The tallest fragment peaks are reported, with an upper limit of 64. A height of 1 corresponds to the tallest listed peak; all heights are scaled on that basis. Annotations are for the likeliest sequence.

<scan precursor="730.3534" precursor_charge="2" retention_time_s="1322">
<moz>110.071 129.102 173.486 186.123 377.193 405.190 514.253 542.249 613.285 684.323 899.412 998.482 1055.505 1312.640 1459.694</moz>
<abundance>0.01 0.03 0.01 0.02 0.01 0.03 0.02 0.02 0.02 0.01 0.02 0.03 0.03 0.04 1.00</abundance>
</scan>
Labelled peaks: 405.190 is b(4), 542.249 is b(5) +H, 613.285 is b(6) +A, 684.323 is b(7) +A, 899.412 is b(9) +SQ, 998.482 is b(10) +V, 1055.505 is b(11) +G, 1312.640 is b(13) +KE, 377.193 is a(4), 514.253 is a(5), 1459.694 is prec, 110.071 is H immonium
Top hit: (pyro)-QGVHHAASQVGKEE
Confidence: 99%
Modifications: cyclisation to pyroglutamate on the N-terminus
Molecular formula: C61H94N20O22
Theoretical neutral mass: 1458.6852 Da
Precursor error: +4.9 ppm
Matched intensity: 96%
Protein match: Suprabasin (SBSN, Q6UWP8)
Neutral mass: 1458.692 Da

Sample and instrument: Organism of origin: Homo sapiens. Recorded for this sample: run type: fraction series; strain: SK-N-MC expressing HLA-A*02:01; material: cells; health: Ewing sarcoma; treatment: untreated; extract: HLA class I peptides (bb7.2 immunoprecipitation); fraction: 7. Take into account that no protease digestion was applied to these peptides. Note that the instrument was Orbitrap Fusion.